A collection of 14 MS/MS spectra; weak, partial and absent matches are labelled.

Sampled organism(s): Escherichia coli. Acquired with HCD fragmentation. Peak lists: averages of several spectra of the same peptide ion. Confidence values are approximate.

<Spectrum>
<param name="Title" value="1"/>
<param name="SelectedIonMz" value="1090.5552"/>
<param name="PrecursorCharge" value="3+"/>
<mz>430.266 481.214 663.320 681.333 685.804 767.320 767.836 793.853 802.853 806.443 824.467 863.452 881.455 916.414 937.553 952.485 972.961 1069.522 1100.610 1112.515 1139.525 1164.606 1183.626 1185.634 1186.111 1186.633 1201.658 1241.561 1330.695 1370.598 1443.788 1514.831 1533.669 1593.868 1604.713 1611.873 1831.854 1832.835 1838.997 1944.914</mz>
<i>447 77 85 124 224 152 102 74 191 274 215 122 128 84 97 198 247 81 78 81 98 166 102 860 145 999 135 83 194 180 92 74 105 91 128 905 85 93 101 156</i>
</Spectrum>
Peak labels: 430.266 is y_4, 806.443 is y_15^2, 824.467 is y_8, 937.553 is y_9, 1100.610 is y_10, 1201.658 is y_11, 1330.695 is y_12, 1443.788 is y_13, 1514.831 is y_14, 1593.868 is y_15-H2O, 1611.873 is y_15, 1838.997 is y_17
Possible sequences:
#1 GHSISLAC[Carbamidomethyl]EEYALNLPAIETYIGHSIPVSK (good)
Order not fixed by the main ion series: G1-L13, N14-L15, G23-I26, P27-K30

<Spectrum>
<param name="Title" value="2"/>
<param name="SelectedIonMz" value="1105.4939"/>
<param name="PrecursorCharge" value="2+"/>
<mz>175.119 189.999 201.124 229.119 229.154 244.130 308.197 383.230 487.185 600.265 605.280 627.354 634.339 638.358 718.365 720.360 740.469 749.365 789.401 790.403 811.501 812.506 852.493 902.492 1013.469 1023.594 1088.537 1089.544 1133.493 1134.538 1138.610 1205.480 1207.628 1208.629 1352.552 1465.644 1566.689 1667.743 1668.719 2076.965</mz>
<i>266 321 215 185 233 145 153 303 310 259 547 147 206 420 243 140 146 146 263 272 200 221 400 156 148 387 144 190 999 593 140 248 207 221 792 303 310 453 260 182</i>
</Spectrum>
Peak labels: 487.185 is b_5, 600.265 is b_6, 634.339 is y_6, 749.365 is y_7, 1013.469 is y_9, 2076.965 is y_19-H2O
Possible sequences:
#1 DAEGNITTIFC[Dioxidation]TYDADTLSK (good)
Order not fixed by the main ion series: D1-N5, T7-C11, T12-Y13, A15-K20

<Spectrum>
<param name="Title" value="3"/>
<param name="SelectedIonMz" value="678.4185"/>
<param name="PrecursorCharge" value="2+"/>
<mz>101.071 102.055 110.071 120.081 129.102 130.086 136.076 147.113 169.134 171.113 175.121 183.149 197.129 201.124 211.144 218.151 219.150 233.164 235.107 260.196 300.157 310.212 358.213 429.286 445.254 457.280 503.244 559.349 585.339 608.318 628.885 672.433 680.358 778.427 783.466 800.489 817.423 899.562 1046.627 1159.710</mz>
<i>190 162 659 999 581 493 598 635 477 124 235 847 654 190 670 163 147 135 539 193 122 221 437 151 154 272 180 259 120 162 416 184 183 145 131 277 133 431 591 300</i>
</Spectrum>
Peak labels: 101.071 is Imm-Q, 120.081 is Imm-F, 129.102 is y_1-H2O, 130.086 is y_1-NH3, 147.113 is y_1, 169.134 is a_2, 171.113 is IG internal, 183.149 is PL-CO internal, 197.129 is b_2, 211.144 is PL internal, 260.196 is y_2, 300.157 is GE[Methyl]V internal, 310.212 is b_3, 358.213 is PLF internal, 429.286 is a_4, 457.280 is b_4, 559.349 is y_5, 585.339 is PLFVQ internal, 628.885 is y_11^2, 672.433 is y_6, 783.466 is y_7-NH3, 800.489 is y_7, 899.562 is y_8, 1046.627 is y_9, 1159.710 is y_10
Possible sequences:
#1 VPLFVQIGE[Methyl]VIK (firm)
Order not fixed by the main ion series: G8-V10

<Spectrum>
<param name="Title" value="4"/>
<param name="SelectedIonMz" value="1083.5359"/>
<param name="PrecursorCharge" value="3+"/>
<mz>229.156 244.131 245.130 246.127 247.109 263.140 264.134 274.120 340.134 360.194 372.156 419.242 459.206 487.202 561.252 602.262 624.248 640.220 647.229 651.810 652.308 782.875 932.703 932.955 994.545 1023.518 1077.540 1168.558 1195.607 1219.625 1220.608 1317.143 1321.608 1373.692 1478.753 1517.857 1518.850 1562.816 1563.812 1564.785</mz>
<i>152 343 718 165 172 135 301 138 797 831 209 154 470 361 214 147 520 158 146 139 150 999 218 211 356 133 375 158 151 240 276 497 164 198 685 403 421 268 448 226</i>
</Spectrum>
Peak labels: 264.134 is a_2, 274.120 is b_2-H2O, 372.156 is b_3-NH3, 419.242 is y_3, 994.545 is y_8, 1077.540 is prec-H2O^3, 1168.558 is y_20^2, 1195.607 is y_10
Possible sequences:
#1 QYPLIGQLSTTREDMATF[Deamidated]SNPTYTLPFR (tentative)

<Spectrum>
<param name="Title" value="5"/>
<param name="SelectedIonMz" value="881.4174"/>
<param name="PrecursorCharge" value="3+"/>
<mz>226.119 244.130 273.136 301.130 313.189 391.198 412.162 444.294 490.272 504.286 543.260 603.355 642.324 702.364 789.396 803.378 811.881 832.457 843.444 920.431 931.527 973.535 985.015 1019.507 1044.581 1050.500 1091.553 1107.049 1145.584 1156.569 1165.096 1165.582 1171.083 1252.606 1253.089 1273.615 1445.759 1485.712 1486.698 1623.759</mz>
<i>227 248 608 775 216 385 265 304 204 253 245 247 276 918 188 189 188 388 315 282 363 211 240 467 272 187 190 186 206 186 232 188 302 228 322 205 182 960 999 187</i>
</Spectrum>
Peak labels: 273.136 is a_2, 301.130 is b_2, 412.162 is b_3-H2O, 543.260 is b_4, 642.324 is b_5, 702.364 is y_6, 789.396 is b_6, 803.378 is y_14-H2O^2, 920.431 is b_7, 1019.507 is b_8, 1050.500 is y_18^2, 1107.049 is y_19^2, 1145.584 is y_10, 1156.569 is b_9, 1253.089 is y_21^2, 1486.698 is y_13, 1623.759 is y_14
Possible sequences:
#1 HYEIVFMVHPDQ[Deamidated]SEQVPGMIER (good)
#2 HYEIVFMVHPDQSEQ[Deamidated]VPGMIER (speculative)
Order not fixed by the main ion series: P10-Q12, S13-V16, P17-R22

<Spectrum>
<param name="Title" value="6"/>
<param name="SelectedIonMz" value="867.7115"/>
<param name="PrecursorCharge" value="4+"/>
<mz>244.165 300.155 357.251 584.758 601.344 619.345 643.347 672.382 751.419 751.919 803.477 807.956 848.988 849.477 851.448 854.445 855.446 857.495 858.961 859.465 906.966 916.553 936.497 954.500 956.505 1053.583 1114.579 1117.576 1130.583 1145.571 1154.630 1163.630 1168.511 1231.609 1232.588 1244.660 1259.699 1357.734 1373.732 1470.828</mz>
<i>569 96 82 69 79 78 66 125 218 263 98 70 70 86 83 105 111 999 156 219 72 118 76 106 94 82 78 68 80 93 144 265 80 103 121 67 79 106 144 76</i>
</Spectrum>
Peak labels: 244.165 is y_2, 357.251 is y_3, 601.344 is y_5-H2O, 619.345 is y_5, 751.419 is y_13^2, 751.919 is y_13^2 iso1, 803.477 is y_7, 807.956 is y_14^2, 848.988 is y_15-NH3^2, 849.477 is y_15-NH3^2 iso1, 851.448 is b_22^3, 857.495 is y_15^2, 916.553 is y_8, 1373.732 is y_12
Possible sequences:
#1 ATNELHLM[Oxidation]YLHATDKVLKDDNLLALFDIPK (fair)
#2 ATNELH[Oxidation]LMYLHATDKVLKDDNLLALFDIPK (speculative)
#3 ATNELHLMYLH[Oxidation]ATDKVLKDDNLLALFDIPK (speculative)

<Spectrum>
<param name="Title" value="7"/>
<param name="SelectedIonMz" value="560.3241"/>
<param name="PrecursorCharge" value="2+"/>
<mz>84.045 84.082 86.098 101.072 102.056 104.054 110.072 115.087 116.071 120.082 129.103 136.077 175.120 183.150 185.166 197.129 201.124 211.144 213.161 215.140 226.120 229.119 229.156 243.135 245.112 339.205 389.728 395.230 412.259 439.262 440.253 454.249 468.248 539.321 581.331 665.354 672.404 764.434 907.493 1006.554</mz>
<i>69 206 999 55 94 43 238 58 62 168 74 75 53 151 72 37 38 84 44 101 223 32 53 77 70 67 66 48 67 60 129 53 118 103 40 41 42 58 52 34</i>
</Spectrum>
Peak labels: 84.045 is Imm-E-H2O, 86.098 is Imm-L/I, 102.056 is Imm-E, 120.082 is Imm-F, 185.166 is a_2, 213.161 is b_2, 389.728 is y_7^2, 454.249 is y_8^2, 665.354 is y_6, 907.493 is y_8, 1006.554 is y_9
Possible sequences:
#1 IVELVTGFAK[Carbamyl] (good)
Order not fixed by the main ion series: V5-K10

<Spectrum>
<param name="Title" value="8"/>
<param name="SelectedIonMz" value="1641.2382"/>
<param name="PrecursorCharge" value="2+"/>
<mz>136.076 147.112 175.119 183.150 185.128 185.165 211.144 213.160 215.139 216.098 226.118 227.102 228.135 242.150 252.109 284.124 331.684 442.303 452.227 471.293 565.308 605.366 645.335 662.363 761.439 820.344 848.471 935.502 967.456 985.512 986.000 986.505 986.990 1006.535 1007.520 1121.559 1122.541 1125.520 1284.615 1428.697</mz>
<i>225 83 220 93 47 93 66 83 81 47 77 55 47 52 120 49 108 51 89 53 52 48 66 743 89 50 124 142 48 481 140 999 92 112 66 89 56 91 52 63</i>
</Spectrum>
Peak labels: 136.076 is Imm-Y, 175.119 is y_1, 284.124 is PEG internal, 452.227 is y_3, 565.308 is y_4, 645.335 is y_5-NH3, 662.363 is y_5, 761.439 is y_6, 848.471 is y_7, 935.502 is y_8, 1006.535 is y_9, 1121.559 is y_10, 1284.615 is y_11
Possible sequences:
#1 C[Carbamidomethyl]SEGSPEGFNPQLFTSGTTYDASSVPLYNR (good)
Order not fixed by the main ion series: C1-T19, Y28-N29

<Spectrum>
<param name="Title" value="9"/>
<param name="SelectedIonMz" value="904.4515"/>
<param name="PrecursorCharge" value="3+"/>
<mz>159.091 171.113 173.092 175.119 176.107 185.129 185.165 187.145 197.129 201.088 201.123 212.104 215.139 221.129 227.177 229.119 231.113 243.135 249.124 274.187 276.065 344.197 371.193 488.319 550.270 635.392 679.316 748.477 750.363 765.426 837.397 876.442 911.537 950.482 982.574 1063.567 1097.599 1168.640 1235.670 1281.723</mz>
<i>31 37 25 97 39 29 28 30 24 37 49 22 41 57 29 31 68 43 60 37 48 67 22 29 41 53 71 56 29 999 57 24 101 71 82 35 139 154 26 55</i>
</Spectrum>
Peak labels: 159.091 is Imm-W, 175.119 is y_1, 185.129 is IA internal, 187.145 is TI-CO internal, 197.129 is TI-H2O internal, 201.123 is TV internal, 215.139 is TI internal, 221.129 is FT-CO internal, 231.113 is FT-H2O internal, 249.124 is FT internal, 371.193 is IADA internal, 488.319 is y_4, 635.392 is y_5, 748.477 is y_6, 765.426 is y_13^2, 911.537 is y_7, 982.574 is y_8, 1063.567 is y_18-H2O^2, 1097.599 is y_9, 1168.640 is y_10, 1281.723 is y_11
Possible sequences:
#1 DEHWIC[Carbamidomethyl]GQRFTIADAYLFTVLR (good)
Order not fixed by the main ion series: D1-R9, F10-T11, T19-L21

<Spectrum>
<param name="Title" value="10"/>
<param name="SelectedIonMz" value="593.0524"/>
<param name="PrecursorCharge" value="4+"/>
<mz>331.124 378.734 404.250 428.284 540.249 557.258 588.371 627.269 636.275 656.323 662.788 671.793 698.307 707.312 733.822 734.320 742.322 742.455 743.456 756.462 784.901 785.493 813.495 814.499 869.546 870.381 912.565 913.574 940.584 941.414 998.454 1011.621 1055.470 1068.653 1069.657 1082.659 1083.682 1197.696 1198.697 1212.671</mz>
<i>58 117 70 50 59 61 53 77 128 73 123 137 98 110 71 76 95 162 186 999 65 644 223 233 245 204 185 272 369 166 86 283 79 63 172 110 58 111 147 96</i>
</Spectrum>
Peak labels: 331.124 is GGTD internal, 378.734 is y_8^2, 404.250 is y_4, 540.249 is b_6, 588.371 is y_6, 742.322 is b_17-NH3^2, 756.462 is y_8, 869.546 is y_9, 940.584 is y_10, 1011.621 is y_11, 1082.659 is y_12, 1197.696 is y_13, 1198.697 is y_13 iso1
Possible sequences:
#1 GGGRPDM[Oxidation]AQAGGTDAAALPAALASVK (good)
#2 GGGRPDMAQAGGTDAAALP[Oxidation]AALASVK (speculative)
Order not fixed by the main ion series: G1-D6, M7-T13, P19-A20, A21-L22, A23-K26

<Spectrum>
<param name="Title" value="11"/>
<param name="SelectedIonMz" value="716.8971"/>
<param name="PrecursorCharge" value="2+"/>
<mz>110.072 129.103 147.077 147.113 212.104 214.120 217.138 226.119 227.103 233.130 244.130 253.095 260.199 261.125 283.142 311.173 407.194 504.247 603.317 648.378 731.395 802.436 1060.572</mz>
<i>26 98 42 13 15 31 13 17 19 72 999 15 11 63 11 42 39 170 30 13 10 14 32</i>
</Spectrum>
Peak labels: 129.103 is y_1-H2O, 147.113 is y_1, 217.138 is a_2, 648.378 is y_6, 1060.572 is y_10
Possible sequences:
#1 MLKPDSLPVTFGK (good)
Order not fixed by the main ion series: M1-K3, P4-L7, P8-G12

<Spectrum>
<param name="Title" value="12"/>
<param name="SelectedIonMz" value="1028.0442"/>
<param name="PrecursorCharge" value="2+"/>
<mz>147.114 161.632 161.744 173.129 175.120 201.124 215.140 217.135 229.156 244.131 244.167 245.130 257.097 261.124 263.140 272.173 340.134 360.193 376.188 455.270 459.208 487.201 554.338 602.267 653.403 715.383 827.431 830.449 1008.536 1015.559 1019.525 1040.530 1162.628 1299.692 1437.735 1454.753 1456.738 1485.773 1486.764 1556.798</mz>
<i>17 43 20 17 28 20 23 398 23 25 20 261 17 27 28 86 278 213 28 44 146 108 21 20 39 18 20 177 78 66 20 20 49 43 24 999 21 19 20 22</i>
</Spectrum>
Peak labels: 175.120 is y_1, 215.140 is b_2, 244.167 is a_3, 1015.559 is y_9, 1019.525 is prec-NH3^2, 1040.530 is b_9, 1162.628 is y_10, 1299.692 is y_11, 1485.773 is y_12, 1486.764 is y_12 iso1, 1556.798 is y_13
Possible sequences:
#1 TLGQVAWHFPLIEFSPGR (good)
Order not fixed by the main ion series: T1-L2, G3-V5, P10-G17

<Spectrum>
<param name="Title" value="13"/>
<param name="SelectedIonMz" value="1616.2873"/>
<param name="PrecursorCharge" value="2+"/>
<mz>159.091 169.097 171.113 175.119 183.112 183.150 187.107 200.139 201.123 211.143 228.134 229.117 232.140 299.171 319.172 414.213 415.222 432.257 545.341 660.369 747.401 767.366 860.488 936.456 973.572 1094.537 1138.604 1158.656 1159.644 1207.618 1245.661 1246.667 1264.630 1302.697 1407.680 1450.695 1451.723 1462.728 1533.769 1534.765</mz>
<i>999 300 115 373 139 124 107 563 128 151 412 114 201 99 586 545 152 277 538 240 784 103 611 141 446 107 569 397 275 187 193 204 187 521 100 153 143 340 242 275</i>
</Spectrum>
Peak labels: 159.091 is Imm-W, 171.113 is LG internal, 175.119 is y_1, 183.112 is LS-H2O internal, 200.139 is a_2, 201.123 is LS internal, 228.134 is b_2, 229.117 is DL internal, 232.140 is y_2, 299.171 is GQL internal, 319.172 is y_3, 414.213 is b_3, 415.222 is b_3 iso1, 432.257 is y_4, 545.341 is y_5, 660.369 is y_6, 747.401 is y_7, 860.488 is y_8, 936.456 is b_8, 973.572 is y_9, 1094.537 is b_10, 1158.656 is y_11, 1159.644 is y_11 iso1, 1207.618 is b_11, 1245.661 is y_12, 1246.667 is y_12 iso1, 1264.630 is b_12, 1302.697 is y_13, 1462.728 is y_14, 1533.769 is y_15, 1534.765 is b_14-NH3
Possible sequences:
#1 NLWLNTGHGTLGWTM[Oxidation]AC[Carbamidomethyl]GSGQLLSDLLSGR (good)
Order not fixed by the main ion series: N1-L2, L4-H8, G9-T10, W13-M15, G20-Q21

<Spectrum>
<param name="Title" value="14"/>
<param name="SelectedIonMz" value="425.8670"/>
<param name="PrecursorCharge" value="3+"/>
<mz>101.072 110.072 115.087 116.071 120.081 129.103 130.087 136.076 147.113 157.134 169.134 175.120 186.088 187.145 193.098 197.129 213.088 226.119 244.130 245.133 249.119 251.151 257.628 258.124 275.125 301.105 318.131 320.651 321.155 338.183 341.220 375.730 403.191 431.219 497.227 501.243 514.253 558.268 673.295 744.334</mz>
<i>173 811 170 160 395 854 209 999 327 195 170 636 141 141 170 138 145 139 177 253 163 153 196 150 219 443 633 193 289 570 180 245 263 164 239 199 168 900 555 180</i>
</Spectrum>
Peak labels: 110.072 is Imm-H, 136.076 is Imm-Y, 175.120 is y_1, 251.151 is HI internal, 257.628 is b_4-H2O^2, 275.125 is b_2, 321.155 is y_2-NH3, 338.183 is y_2, 501.243 is y_3, 514.253 is b_4-H2O, 558.268 is y_4, 673.295 is y_5, 744.334 is y_6
Possible sequences:
#1 HHIT[Carbamyl]ADGYYR (firm)
Order not fixed by the main ion series: I3-T4